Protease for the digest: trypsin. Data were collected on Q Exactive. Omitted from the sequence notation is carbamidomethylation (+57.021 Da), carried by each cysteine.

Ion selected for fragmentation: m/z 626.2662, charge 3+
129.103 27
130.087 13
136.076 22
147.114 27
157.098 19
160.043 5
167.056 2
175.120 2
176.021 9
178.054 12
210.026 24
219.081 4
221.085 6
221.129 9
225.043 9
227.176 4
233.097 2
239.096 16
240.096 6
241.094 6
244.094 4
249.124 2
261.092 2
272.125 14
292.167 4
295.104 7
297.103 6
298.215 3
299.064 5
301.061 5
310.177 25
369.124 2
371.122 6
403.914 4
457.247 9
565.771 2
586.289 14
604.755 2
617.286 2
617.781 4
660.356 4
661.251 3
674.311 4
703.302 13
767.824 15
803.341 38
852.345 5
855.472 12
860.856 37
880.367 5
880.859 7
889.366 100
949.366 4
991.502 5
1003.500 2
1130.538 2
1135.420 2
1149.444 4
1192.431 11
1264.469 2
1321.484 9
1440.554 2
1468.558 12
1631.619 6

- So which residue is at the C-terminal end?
  Lysine, i.e. K.

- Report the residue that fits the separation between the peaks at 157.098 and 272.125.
  The residue matching the gap of 115.027 is aspartate (D), residue mass 115.027.

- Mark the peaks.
  y1 (147.114); y2 (310.177); y3 (457.247); y4 (586.289); y8 (1130.538); y8++ (565.771); y10++ (703.302); y11++ (767.824); y12++ (803.341); y13++ (860.856); y14++ (889.366); b2 (157.098); b3 (272.125); y1-NH3 (130.087); y2-H2O (292.167); y13-NH3++ (852.345); y14-H2O++ (880.367); y14-NH3++ (880.859); a2 (129.103); internal GDA (244.094); immonium Y (136.076)

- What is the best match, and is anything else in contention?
  * VGDAECDRICDEFYK (99%)